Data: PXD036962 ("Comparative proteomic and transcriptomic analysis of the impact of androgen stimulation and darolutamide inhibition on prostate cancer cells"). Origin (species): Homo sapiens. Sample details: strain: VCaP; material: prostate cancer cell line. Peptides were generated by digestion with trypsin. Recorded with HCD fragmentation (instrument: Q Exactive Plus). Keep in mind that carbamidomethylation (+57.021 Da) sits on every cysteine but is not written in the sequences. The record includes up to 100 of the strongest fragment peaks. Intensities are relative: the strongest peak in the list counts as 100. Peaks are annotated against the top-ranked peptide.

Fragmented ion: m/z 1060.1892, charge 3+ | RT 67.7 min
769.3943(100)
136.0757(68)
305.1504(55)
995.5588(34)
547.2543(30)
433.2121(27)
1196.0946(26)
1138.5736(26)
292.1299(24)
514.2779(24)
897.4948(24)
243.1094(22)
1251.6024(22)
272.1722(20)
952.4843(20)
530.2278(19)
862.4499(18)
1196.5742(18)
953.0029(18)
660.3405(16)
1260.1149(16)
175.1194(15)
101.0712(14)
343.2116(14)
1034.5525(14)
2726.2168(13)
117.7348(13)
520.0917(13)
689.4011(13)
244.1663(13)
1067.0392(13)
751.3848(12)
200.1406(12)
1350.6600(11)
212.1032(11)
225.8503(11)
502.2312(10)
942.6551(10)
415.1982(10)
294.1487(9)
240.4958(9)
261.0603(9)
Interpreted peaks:
- y1, 175.1194
- y5, 514.2779
- y8, 769.3943
- y9, 897.4948
- y10, 1034.5525
- y19++, 952.4843
- y23++, 1138.5736
- y24++, 1196.0946
- y25++, 1260.1149
- b2, 305.1504
- b3, 433.2121
- b4, 547.2543
- b5, 660.3405
- y8-H2O, 751.3848
- y25-NH3++, 1251.6024
- b3-H2O, 415.1982
- b4-NH3, 530.2278
- b22-H2O++, 1196.5742
- internal-QN, 243.1094
- internal-YQ, 292.1299
- imm. Q, 101.0712
- imm. Y, 136.0757
Putative peptide: [Formyl]-IYQNIQDGSLDLNAAESGVQHKPSAPQGGR (long shot)
Observed mass: 3177.546 Da